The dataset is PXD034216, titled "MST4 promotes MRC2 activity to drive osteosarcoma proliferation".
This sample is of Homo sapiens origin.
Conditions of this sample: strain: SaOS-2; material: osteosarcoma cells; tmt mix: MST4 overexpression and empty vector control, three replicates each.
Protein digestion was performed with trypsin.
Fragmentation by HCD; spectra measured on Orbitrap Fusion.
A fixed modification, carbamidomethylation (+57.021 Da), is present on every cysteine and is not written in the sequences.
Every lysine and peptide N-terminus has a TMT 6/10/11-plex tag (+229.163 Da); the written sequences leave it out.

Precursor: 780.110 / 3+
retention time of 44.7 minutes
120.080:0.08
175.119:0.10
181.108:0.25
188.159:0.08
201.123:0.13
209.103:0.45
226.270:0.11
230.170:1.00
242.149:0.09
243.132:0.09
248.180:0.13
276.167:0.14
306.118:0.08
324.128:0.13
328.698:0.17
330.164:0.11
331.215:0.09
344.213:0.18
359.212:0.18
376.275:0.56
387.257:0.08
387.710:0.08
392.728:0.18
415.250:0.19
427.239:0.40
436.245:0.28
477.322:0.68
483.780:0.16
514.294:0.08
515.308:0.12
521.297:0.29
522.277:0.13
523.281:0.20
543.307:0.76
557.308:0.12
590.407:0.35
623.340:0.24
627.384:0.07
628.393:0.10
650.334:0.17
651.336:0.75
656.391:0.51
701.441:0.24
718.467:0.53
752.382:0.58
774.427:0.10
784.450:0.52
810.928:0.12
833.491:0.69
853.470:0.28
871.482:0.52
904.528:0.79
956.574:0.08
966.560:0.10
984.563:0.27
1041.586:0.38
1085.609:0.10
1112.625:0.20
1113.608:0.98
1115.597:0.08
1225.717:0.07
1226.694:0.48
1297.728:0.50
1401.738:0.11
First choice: NAQLQSLELAHADQLTK, confident, 99%
Calculated monoisotopic mass: 2337.3058 Da; Matched intensity: 73%; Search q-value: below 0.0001; Source protein: Ankyrin repeat domain-containing protein 17 (ANKRD17, O75179); Position in protein: 829-845
Annotated peaks:
120.080:0.08 "n/a"
175.119:0.10 "n/a"
181.108:0.25 "AH-CO internal"
188.159:0.08 "n/a"
201.123:0.13 "SL internal"
209.103:0.45 "AH internal"
226.270:0.11 "n/a"
230.170:1.00 "tag ion"
242.149:0.09 "QL internal"
243.132:0.09 "LE internal"
248.180:0.13 "n/a"
276.167:0.14 "n/a"
306.118:0.08 "n/a"
324.128:0.13 "HAD internal"
328.698:0.17 "n/a"
330.164:0.11 "SLE internal"
331.215:0.09 "n/a"
344.213:0.18 "b1"
359.212:0.18 "n/a"
376.275:0.56 "y1"
387.257:0.08 "a2"
387.710:0.08 "n/a"
392.728:0.18 "n/a"
415.250:0.19 "b2"
427.239:0.40 "n/a"
436.245:0.28 "n/a"
477.322:0.68 "y2"
483.780:0.16 "n/a"
514.294:0.08 "n/a"
515.308:0.12 "a3"
521.297:0.29 "y7²⁺"
522.277:0.13 "n/a"
523.281:0.20 "n/a"
543.307:0.76 "b3"
557.308:0.12 "n/a"
590.407:0.35 "y3"
623.340:0.24 "n/a"
627.384:0.07 "n/a"
628.393:0.10 "a4"
650.334:0.17 "n/a"
651.336:0.75 "n/a"
656.391:0.51 "b4"
701.441:0.24 "y4-NH3"
718.467:0.53 "y4"
752.382:0.58 "n/a"
774.427:0.10 "precursor-NH3³⁺"
784.450:0.52 "b5"
810.928:0.12 "b13²⁺"
833.491:0.69 "y5"
853.470:0.28 "b6-H2O"
871.482:0.52 "b6"
904.528:0.79 "y6"
956.574:0.08 "a7"
966.560:0.10 "b7-H2O"
984.563:0.27 "b7"
1041.586:0.38 "y7"
1085.609:0.10 "a8"
1112.625:0.20 "y8"
1113.608:0.98 "b8"
1115.597:0.08 "n/a"
1225.717:0.07 "y9"
1226.694:0.48 "b9"
1297.728:0.50 "b10"
1401.738:0.11 "n/a"